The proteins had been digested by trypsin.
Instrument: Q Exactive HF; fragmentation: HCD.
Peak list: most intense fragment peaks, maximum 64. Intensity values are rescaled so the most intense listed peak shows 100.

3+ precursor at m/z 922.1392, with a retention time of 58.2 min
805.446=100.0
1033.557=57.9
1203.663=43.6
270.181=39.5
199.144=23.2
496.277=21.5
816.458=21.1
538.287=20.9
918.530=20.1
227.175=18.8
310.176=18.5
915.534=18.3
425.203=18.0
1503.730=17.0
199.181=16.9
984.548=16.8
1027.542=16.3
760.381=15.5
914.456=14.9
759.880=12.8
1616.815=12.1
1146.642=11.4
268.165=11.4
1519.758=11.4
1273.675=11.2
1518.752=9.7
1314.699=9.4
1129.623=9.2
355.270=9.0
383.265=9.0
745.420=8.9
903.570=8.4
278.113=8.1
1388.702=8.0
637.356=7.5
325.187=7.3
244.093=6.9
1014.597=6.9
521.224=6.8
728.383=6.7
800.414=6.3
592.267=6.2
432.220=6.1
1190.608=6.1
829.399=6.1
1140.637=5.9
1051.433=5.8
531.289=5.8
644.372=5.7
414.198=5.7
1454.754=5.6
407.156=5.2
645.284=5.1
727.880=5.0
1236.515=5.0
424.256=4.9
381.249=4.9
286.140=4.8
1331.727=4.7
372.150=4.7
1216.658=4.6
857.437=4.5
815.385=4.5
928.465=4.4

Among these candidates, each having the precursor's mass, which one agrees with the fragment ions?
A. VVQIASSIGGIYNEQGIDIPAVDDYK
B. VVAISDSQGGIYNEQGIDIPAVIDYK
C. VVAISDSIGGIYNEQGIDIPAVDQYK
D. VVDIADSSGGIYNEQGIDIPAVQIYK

Answer: B

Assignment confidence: 99%
Annotation: 199.144 (b2) | 244.093 (NE internal) | 268.165 (PAV internal) | 270.181 (b3) | 278.113 (YN internal) | 286.140 (GID internal) | 310.176 (y2) | 355.270 (a4) | 372.150 (NEQ internal) | 381.249 (IPAV internal) | 383.265 (b4) | 407.156 (YNE internal) | 414.198 (QGID internal) | 425.203 (y3) | 496.277 (PAVID internal) | 538.287 (y4) | 637.356 (y5) | 800.414 (b8) | 805.446 (y7) | 857.437 (b9) | 914.456 (b10) | 918.530 (y8) | 1027.542 (b11) | 1033.557 (y9) | 1129.623 (y10-17) | 1146.642 (y10) | 1190.608 (b12) | 1203.663 (y11) | 1314.699 (y12-17) | 1331.727 (y12)